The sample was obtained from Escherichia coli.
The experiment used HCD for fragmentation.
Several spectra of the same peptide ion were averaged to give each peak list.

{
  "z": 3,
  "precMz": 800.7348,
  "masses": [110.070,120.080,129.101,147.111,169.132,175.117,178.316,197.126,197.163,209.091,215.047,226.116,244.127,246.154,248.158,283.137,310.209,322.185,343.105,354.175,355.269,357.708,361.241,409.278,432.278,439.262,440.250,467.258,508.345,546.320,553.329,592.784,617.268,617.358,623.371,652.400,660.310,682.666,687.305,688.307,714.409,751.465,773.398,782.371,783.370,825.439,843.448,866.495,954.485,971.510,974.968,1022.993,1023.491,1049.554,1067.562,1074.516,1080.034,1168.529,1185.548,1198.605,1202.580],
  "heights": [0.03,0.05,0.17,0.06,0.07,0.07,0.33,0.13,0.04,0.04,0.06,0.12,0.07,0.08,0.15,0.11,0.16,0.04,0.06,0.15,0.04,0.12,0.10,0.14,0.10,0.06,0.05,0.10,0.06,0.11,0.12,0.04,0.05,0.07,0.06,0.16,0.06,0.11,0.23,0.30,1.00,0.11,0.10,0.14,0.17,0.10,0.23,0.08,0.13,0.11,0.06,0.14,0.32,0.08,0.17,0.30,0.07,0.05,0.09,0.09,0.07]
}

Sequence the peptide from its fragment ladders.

The precursor sits at m/z 800.7348 with charge 3+, so the neutral mass is 2399.183 Da.

We read the y series from the C-terminus, starting from water plus a proton (19.018):
y1 147.111: +128.093 = K
y2 248.158: +101.047 = T
y3 361.241: +113.083 = L/I
y4 432.278: +71.037 = A
y5 546.320: +114.042 = N
y6 617.358: +71.038 = A
y7 714.409: +97.051 = P
y8 843.448: +129.039 = E
y9 971.510: +128.062 = Q
y10 1074.516: +103.006 = C
y11 1202.580: +128.064 = Q
From the last y ion to the whole peptide (MH+): 1197.61 = an unassigned stretch

b ladder, starting at 1.007 for a proton, read from the N-terminus:
b2 244.127: +243.120 = a gap that fits D + K, or G + W, or R + S (order open)
b4 440.250: +196.123 = a gap that fits P + V (order open)
b5 553.329: +113.079 = L/I
b6 652.400: +99.071 = V
b7 751.465: +99.065 = V
b8 866.495: +115.030 = D
b 1067.562: +201.067 = a gap that fits N + S (order open)
b 1198.605: +131.043 = M

These singly charged ions give only part of the sequence: (243.120 Da)(196.123 Da)LVVD(201.067 Da)MQCQEPANALTK. Any L could be I.

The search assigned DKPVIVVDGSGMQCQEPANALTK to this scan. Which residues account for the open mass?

243.120 Da is DK, whose residues add up to 243.122.
196.123 Da is PV, whose residues add up to 196.121.
201.067 Da is GSG, whose residues add up to 201.075.
Peptide mass: 2399.182 Da (calculated).

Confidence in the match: secure, 99%
Interpreted peaks: 147.111 (y1+), 248.158 (y2+), 361.241 (y3+), 432.278 (y4+), 546.320 (y5+), 617.358 (y6+), 714.409 (y7+), 357.708 (y7++), 843.448 (y8+), 971.510 (y9+), 1074.516 (y10+), 1202.580 (y11+), 244.127 (b2+), 440.250 (b4+), 553.329 (b5+), 652.400 (b6+), 751.465 (b7+), 866.495 (b8+), 1067.562 (b11+), 1198.605 (b12+), 129.101 (y1-H2O+), 825.439 (y8-H2O+), 954.485 (y9-NH3+), 1185.548 (y11-NH3+), 592.784 (y11-H2O++), 687.305 (y13-NH3++), 226.116 (b2-H2O+), 1049.554 (b11-H2O+), 169.132 (int. PV-CO), 197.126 (int. PV), 283.137 (int. PAN), 310.209 (int. PVI), 354.175 (int. PANA), 409.278 (int. PVIV), 467.258 (int. PANAL), 508.345 (int. PVIVV), 623.371 (int. PVIVVD)